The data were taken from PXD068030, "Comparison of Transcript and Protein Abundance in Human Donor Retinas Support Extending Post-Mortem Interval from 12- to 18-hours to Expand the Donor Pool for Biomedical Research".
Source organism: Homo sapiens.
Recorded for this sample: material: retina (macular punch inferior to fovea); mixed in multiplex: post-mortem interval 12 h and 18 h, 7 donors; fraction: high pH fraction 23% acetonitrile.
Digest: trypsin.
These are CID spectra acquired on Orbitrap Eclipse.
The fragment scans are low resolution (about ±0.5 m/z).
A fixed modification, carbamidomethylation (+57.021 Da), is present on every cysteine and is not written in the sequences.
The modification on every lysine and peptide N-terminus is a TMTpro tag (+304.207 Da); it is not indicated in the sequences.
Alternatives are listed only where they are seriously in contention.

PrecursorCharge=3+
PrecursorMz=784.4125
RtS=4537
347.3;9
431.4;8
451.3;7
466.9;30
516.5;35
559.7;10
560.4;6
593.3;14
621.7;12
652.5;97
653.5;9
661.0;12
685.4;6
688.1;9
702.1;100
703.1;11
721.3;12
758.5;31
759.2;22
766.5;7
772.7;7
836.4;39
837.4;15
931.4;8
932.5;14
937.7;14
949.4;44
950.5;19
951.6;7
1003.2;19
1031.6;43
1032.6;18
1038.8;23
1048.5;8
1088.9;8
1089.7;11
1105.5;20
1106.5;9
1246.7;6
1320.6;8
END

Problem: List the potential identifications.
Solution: LSLQDAVSQGVIDQDMATR
ID confidence: almost certain, 99%

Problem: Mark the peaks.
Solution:
y3: 347.3
b5++: 431.4
b6++: 466.9
y5: 593.3
b10++: 652.5
y12++: 661.0
b11++: 702.1
y6: 721.3
b12++: 758.5
y7: 836.4
y7 M+1: 837.4
y8-H2O: 931.4
b6: 932.5
b15++: 937.7
y8: 949.4
y8 M+1: 950.5
b16++: 1003.2
b7: 1031.6
b7 M+1: 1032.6
b17++: 1038.8
y9: 1048.5
y10: 1105.5
y10 M+1: 1106.5
b9: 1246.7
y12: 1320.6